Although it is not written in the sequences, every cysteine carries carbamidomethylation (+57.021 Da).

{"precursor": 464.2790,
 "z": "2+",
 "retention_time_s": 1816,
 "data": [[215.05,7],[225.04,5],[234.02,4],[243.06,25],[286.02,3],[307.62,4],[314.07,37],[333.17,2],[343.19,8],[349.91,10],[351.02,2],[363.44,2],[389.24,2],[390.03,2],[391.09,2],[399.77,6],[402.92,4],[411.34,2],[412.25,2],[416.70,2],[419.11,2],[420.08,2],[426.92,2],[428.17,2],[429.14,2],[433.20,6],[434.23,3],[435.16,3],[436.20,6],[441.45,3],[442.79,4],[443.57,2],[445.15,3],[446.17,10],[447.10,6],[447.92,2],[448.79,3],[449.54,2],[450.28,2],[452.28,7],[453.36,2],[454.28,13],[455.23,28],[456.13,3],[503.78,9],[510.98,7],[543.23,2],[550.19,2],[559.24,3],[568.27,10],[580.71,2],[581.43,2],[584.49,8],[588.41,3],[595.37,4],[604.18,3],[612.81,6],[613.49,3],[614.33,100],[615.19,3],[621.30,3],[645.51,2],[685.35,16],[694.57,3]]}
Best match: [+27.9949]-TIAPALVSK
Estimated confidence: good
Close rivals: none
Modifications: formylation on the N-terminus | Monoisotopic mass: 926.5437 Da | Explained intensity: 58% | Backbone bonds with an ion: 5 of 8 | Observed mass: 926.543 Da | Residues the ladder does not order: T1-I2, P4-A5, S8-K9
Explained peaks:
a2 215.05
b2-H2O 225.04
y2 234.02
b2 243.06
a3 286.02
b3 314.07
y3 333.17
y4 446.17
a5 454.28
precursor-H2O²⁺ 455.23
b6 595.37
y6 614.33
y6+i 615.19
y7 685.35

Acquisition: The sample material stems from Homo sapiens. Experimental condition: material: cells; genotype: Flag-p62 K264Q (acetylation-mimic) expression; treatment: pull-down bait Flag-p62-K264Q; extract: Flag-M2 affinity purification. Digested with trypsin. Spectra from LTQ Orbitrap Elite, fragmentation method CID. The fragment scans are low resolution (about ±0.5 m/z).